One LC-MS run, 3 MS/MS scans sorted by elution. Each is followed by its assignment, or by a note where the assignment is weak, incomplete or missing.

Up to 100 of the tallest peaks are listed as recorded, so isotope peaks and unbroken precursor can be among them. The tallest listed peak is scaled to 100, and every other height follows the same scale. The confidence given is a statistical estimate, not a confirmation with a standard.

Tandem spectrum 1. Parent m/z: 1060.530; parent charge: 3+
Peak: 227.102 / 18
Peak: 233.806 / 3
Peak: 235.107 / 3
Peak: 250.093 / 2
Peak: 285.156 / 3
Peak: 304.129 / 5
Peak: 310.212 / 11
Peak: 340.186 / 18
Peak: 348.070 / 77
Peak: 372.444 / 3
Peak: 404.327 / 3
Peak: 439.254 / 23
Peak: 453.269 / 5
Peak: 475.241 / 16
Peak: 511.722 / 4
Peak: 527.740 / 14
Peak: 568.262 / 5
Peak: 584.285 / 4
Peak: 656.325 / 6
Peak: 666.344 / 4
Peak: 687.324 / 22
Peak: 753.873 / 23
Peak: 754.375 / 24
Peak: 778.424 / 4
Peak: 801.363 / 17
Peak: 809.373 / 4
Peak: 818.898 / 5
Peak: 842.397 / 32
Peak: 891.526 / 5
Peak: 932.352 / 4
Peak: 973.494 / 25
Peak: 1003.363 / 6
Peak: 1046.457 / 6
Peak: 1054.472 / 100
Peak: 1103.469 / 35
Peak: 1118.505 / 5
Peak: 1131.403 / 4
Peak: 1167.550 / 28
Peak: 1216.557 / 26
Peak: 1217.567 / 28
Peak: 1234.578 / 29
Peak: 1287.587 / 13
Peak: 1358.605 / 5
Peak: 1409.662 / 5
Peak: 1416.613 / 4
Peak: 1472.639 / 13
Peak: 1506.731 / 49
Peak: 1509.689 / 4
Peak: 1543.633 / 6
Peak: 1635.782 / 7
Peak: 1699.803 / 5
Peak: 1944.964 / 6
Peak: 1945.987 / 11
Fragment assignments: 656.325 y5; 842.397 y7; 1054.472 y9; 527.740 y9(2+); 1167.550 y10; 584.285 y10(2+); 1409.662 y12; 1506.731 y13; 753.873 y13(2+); 1635.782 y14; 1944.964 y17; 235.107 b2; 1234.578 b11; 809.373 y14-H2O(2+); 304.129 b3-H2O; 1118.505 b10-NH3; 1216.557 b11-H2O; 1217.567 b11-NH3; 227.102 int(EP); 285.156 int(NGL); 310.212 int(LVP); 340.186 int(PEI); 439.254 int(PIVE); 453.269 int(PEIL); 754.375 y13(2+) M+1
Putative peptide: YASIC(+57.02)QQNGLVPIVEPEILPDGEHC(+57.02)LAR with an M+1 precursor
ID confidence: good, 85%
Chemical formula: C138H220N38O44S2

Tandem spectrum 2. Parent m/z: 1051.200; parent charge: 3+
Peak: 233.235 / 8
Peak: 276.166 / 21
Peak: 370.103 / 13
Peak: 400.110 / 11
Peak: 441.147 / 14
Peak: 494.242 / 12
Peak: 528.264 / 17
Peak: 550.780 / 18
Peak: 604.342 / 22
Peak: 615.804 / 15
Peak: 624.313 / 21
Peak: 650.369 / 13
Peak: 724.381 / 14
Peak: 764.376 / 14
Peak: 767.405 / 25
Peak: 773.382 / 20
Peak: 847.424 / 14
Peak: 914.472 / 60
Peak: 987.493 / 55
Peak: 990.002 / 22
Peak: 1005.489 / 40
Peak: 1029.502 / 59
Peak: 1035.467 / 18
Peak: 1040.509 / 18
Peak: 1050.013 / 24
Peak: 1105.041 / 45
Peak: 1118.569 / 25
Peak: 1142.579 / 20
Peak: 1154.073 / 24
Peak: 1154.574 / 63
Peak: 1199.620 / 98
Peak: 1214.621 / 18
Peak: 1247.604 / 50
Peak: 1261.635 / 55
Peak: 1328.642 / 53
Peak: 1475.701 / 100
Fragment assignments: 276.166 y2; 604.342 y5; 767.405 y6; 914.472 y7; 1029.502 y8; 1142.579 y9; 1199.620 y10; 1328.642 y11; 1475.701 y12; 847.424 b8; 1005.489 b10; 1118.569 b11; 1247.604 b12; 624.313 b12(2+); 987.493 b10-H2O; 494.242 b10-H2O(2+); 550.780 b11-H2O(2+); 615.804 b12-NH3(2+); 773.382 b15-NH3(2+)
Putative peptide: RTLSSSSQASIEIDSLFEGIDFYTNITR with an M+1 precursor
ID confidence: good, 90%
Chemical formula: C137H216N36O49

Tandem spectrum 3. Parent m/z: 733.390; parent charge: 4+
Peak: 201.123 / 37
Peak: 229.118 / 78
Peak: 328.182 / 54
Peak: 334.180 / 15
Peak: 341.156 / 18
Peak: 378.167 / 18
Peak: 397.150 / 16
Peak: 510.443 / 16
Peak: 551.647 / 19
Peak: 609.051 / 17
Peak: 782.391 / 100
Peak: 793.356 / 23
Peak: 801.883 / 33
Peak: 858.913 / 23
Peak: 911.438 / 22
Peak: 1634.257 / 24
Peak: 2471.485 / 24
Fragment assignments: 782.391 y7; 911.438 y8; 801.883 y15(2+); 229.118 b2; 328.182 b3; 793.356 y15-NH3(2+); 201.123 a2; 378.167 int(FET)
Putative peptide: DLVVLLFETALLASGFSLEEPQSHASR with an M+1 precursor
ID confidence: tentative, 60%

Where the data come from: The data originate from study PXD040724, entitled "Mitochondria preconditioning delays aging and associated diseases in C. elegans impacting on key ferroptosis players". Organism of origin: Caenorhabditis elegans. Recorded for this sample: material: whole worms; extract: tryptic digest of worm lysate. The digestion used trypsin. Data were collected on Q Exactive.